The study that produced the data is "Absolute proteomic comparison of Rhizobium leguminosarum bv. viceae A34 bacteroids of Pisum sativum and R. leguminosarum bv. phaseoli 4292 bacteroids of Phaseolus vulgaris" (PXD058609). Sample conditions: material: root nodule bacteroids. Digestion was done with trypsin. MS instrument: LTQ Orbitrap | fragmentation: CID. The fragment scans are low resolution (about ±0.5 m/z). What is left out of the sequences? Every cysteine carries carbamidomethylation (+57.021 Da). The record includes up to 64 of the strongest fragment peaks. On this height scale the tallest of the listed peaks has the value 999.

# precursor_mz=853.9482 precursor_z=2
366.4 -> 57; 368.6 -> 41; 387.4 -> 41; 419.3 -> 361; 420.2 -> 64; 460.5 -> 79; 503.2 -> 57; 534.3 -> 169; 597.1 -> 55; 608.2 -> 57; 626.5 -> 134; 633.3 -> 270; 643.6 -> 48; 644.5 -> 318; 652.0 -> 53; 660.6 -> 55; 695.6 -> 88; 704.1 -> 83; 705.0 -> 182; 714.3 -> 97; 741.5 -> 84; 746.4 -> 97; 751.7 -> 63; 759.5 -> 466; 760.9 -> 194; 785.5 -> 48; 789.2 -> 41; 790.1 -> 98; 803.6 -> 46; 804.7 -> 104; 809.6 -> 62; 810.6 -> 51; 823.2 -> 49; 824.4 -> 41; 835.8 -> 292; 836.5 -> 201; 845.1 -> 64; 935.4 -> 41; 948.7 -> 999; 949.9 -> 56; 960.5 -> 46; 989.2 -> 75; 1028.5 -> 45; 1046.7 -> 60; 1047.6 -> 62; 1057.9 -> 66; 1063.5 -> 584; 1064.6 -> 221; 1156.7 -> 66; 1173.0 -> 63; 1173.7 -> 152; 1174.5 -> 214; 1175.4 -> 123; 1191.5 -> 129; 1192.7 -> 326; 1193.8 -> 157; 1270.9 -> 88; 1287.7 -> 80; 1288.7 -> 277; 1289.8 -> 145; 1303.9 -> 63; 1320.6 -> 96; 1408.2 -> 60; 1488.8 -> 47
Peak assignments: 419.3: y5 | 534.3: y6 +D | 633.3: y7 +V | 746.4: y8 +I | 948.7: y10 +TT | 1063.5: y11 +N(+0.98) | 1192.7: y12 +E | 597.1: y12++ | 1320.6: y13 +K | 760.9: y15++ +IS | 804.7: y16++ +S | 387.4: b4 | 644.5: b6 +KE | 759.5: b7 +N(+0.98) | 1173.7: b11 | 1288.7: b12 +D | 1174.5: y12-H2O | 695.6: y14-H2O++ | 626.5: b6-H2O | 741.5: b7-H2O | 1156.7: b11-NH3 | 1270.9: b12-H2O | 845.1: precursor-H2O++ | 420.2: y5 M+1 | 949.9: y10 M+1 | 1064.6: y11 M+1 | 1175.4: y12-H2O M+1 | 1193.8: y12 M+1 | 1289.8: b12 M+1
Best hit: VSISKEN(+0.98)TTIVDGSGAK (confidence 0.99)
Elemental formula: C71H123N19O29
Error: +4.9 ppm
Explained intensity: 70%
Backbone bonds with an ion: 10 of 16
Precursor neutral mass: 1705.882 Da